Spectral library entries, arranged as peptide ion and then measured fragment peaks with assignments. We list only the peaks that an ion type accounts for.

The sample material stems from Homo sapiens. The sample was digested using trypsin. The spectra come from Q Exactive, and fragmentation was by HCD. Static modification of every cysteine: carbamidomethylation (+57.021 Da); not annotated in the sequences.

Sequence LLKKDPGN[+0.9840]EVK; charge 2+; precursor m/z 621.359
129.102;1000 <y1-H2O+>
130.086;98 <y1-NH3+>
147.113;186 <y1+>
199.180;204 <a2+>
227.175;55 <b2+>
242.186;56 <internal-LK>
246.181;148 <y2+>
257.197;68 <internal-KK>
357.213;48 <y3-H2O+>
372.223;65 <internal-KKD>
375.221;42 <y3+>
399.151;51 <internal-PGN[+0.9840]E>
483.363;37 <b4+>
498.218;51 <internal-PGN[+0.9840]EV>
498.772;42 <b9++>
499.761;29 <y9-NH3++>
508.274;325 <y9++>
564.816;130 <y10++>
580.383;59 <b5-H2O+>
598.391;189 <b5+>
644.323;764 <y6+>
741.341;41 <y7-H2O+>
759.350;198 <y7+>
867.494;44 <b8+>
869.435;74 <y8-H2O+>
887.444;297 <y8+>
978.529;24 <b9-H2O+>
996.533;90 <b9+>
1015.539;188 <y9+>
1095.605;65 <b10+>
Conf.: 0.98